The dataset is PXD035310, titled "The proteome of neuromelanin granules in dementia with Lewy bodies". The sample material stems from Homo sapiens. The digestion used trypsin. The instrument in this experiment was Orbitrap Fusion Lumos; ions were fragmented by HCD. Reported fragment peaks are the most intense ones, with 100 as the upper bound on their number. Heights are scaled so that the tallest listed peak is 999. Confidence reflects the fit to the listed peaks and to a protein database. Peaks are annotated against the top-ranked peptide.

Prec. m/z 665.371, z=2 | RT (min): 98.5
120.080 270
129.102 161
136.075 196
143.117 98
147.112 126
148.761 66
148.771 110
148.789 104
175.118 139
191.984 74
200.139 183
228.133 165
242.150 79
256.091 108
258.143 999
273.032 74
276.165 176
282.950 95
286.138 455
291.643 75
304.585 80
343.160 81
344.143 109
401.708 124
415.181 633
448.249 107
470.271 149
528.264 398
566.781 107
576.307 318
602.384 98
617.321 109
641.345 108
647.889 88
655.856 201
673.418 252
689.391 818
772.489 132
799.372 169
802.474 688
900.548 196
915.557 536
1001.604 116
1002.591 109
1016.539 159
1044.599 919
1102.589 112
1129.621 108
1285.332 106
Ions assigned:
| m/z | ion |
|---|---|
| 175.118 | y1 +R |
| 276.165 | y2 +T |
| 448.249 | y4 +TA |
| 576.307 | y5 +Q |
| 689.391 | y6 +I |
| 802.474 | y7 +L |
| 915.557 | y8 +L |
| 1044.599 | y9 +E |
| 286.138 | b2 +(+57.02)-DL |
| 415.181 | b3 +E |
| 528.264 | b4 +L |
| 641.345 | b5 +L |
| 258.143 | a2 |
| 242.150 | int(IQ) |
Rank 1: (+57.02)-DLELLIQTATR (likely, 65%) or D(+57.02)LELLIQTATR (unlikely, 5%)
Observed mass: 1328.727 Da